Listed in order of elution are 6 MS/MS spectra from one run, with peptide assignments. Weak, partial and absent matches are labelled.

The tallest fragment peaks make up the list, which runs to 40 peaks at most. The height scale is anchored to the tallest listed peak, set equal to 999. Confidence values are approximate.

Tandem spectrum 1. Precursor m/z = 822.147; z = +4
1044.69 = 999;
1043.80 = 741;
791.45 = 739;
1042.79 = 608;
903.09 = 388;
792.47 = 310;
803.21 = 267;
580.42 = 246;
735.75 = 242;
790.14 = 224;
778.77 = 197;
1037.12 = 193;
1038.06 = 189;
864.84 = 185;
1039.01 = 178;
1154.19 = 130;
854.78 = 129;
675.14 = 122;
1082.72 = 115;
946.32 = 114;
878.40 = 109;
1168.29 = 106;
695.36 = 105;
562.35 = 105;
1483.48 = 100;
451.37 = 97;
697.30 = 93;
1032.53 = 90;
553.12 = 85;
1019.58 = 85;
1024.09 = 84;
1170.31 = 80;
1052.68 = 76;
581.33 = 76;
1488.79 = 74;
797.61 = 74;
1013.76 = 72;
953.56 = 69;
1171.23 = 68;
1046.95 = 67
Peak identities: 451.37: y1+ | 580.42: y2+ | 695.36: y3+ | 953.56: y5+ | 1082.72: y6+ | 675.14: y8++ | 790.14: y10++ | 791.45: b5+ | 878.40: b6+ | 1032.53: b8+ | 854.78: b11++ | 562.35: y2-H2O+ | 581.33: y2+ iso1 | 792.47: b5+ iso1
Top candidate: [TMTpro]-NGSLDSPGK[TMTpro]QDTEEDEEEDEK[TMTpro] plus a sodium ion in place of a proton (+21.982 Da), site not determined [probable, 90%]
Source protein: Nuclear migration protein nudC (NUDC, Q9Y266); Protein positions: 134-154; Species: Homo sapiens; Neutral mass: 3284.559 Da

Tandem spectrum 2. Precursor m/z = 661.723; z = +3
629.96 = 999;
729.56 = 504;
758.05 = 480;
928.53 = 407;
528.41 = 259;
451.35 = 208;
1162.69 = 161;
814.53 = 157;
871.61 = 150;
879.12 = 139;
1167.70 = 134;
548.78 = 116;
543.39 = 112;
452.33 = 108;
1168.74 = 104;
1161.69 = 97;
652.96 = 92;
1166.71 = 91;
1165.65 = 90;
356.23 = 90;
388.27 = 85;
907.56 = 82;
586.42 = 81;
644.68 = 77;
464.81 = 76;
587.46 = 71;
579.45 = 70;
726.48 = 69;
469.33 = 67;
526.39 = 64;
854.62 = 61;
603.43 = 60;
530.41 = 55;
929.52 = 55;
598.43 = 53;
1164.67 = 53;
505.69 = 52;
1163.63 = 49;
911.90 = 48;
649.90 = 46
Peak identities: 603.43: y5+ | 928.53: y8+ | 464.81: y8++ | 729.56: y10++ | 758.05: y11++ | 505.69: y11+++ | 814.53: y12++ | 543.39: y12+++ | 879.12: y13++ | 356.23: b3+ | 469.33: b4+ | 526.39: b5+ | 528.41: b7++ | 726.48: b11++ | 854.62: b13++ | 451.35: b4-H2O+ | 586.42: y13+++ or y5-NH3+ | 929.52: y8+ iso1
Top candidate: LLELGPK[TMTpro]PEVAQQTR [confident, 99%]
Source protein: Coatomer subunit alpha (COPA, P53621); Protein positions: 1128-1142; Species: Homo sapiens; Neutral mass: 1982.147 Da; Residues whose order the peaks leave open: P6-K7, P8-V10, T14-R15

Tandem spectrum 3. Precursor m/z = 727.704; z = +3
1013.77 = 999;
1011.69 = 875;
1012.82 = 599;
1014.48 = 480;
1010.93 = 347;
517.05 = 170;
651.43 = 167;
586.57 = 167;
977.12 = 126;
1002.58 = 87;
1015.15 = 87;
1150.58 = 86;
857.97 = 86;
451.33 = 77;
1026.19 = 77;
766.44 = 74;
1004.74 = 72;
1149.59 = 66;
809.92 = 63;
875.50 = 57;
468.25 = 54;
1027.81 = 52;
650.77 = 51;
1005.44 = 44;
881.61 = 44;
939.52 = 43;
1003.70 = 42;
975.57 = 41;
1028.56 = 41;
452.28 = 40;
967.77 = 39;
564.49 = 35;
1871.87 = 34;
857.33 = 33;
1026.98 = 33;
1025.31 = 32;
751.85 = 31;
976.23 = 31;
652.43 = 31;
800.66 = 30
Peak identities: 451.33: y1+ | 564.49: y2+ | 651.43: y3+ | 881.61: y5+ | 468.25: b1+ | 586.57: b8++ | 650.77: b9++ | 652.43: y3+ iso1
Top candidate: [TMTpro]-YYTSASGDEMVSLK[TMTpro] with a sodium ion in place of a proton (+21.982 Da) (unlocalised) [possible, 40%]
Neutral mass: 2180.090 Da

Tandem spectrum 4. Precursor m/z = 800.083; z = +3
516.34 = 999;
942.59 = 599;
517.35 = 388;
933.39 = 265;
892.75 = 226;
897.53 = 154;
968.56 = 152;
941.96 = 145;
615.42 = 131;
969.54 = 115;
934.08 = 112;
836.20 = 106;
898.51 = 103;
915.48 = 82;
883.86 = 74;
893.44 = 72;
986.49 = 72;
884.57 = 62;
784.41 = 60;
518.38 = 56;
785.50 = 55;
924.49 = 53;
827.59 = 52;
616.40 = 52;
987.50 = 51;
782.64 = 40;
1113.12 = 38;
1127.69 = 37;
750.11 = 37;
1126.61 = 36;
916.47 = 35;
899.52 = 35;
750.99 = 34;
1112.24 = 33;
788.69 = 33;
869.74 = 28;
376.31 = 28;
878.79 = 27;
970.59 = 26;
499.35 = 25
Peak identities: 516.34: y4+ | 615.42: y5+ | 986.49: y9+ | 376.31: b1+ | 784.41: b5+ | 897.53: b6+ | 968.56: b7+ | 1126.61: b9+ | 836.20: b15++ | 892.75: b16++ | 941.96: b17++ | 499.35: y4-NH3+ | 517.35: y4+ iso1 | 616.40: y5+ iso1 | 898.51: b6+ iso1 | 987.50: y9+ iso1
Top candidate: [TMTpro]-ATGSYIAGTN[Deamidated]GNSNGLVPMLR [possible, 55%]; or [TMTpro]-ATGSYIAGTNGNSN[Deamidated]GLVPMLR [unlikely, 20%]; or [TMTpro]-ATGSYIAGTNGN[Deamidated]SNGLVPMLR [unlikely, 15%]
Source protein: Ribonucleoside-diphosphate reductase large subunit (RRM1, P23921); Protein positions: 257-277; Species: Homo sapiens; Neutral mass: 2397.227 Da

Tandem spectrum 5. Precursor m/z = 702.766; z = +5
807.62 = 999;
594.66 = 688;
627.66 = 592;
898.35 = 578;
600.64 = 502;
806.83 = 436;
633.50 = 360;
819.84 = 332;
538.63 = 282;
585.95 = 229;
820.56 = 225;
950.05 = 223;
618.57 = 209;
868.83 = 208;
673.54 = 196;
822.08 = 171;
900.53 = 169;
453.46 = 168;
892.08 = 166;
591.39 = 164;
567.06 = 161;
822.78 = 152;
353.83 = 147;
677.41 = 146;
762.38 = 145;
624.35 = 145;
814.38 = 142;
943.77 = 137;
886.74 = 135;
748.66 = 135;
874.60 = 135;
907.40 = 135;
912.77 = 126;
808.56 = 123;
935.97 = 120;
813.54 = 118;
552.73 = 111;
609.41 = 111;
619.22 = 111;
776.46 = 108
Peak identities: 609.41: y5+ | 353.83: y6++ | 677.41: b4+ | 776.46: b5+ | 591.39: y5-H2O+ | 907.40: b6+ or y16++
Top candidate: [TMTpro]-TTGIVMDSGDGVTHTVPIYEGYALPHAILR and a sodium ion in place of a proton (+21.982 Da), position not fixed by the fragments [possible, 40%]
Neutral mass: 3508.794 Da

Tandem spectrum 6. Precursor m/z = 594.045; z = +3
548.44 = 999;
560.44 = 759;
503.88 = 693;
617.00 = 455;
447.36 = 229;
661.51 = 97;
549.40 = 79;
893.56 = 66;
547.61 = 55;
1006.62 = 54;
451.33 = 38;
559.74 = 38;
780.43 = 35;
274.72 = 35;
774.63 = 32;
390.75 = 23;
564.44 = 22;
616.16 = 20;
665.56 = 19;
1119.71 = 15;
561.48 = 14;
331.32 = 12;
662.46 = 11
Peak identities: 451.33: y1+ | 548.44: y2+ | 274.72: y2++ | 661.51: y3+ | 774.63: y4+ | 780.43: b5+ | 390.75: b5++ | 893.56: b6+ | 447.36: b6++ | 1006.62: b7+ | 503.88: b7++ | 1119.71: b8+ | 560.44: b8++ | 617.00: b9++ | 549.40: y2+ iso1 | 662.46: y3+ iso1
Top candidate: [TMTpro]-AFADALLIIPK[TMTpro] [confident, 99%]
Neutral mass: 1779.113 Da; Cleavage: one end was not made by the enzyme; Residues whose order the peaks leave open: A1-A5

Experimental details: The analysed material came from Homo sapiens. The sample: strain: HEK293T; material: cell lysate, soluble fraction after heating; treatment: thermal gradient 42-62 °C (PISA); fraction: 3. The peptides come from proteins digested with trypsin. Measured on Orbitrap Eclipse (CID). MS2 resolution: low (0.5 m/z tolerance).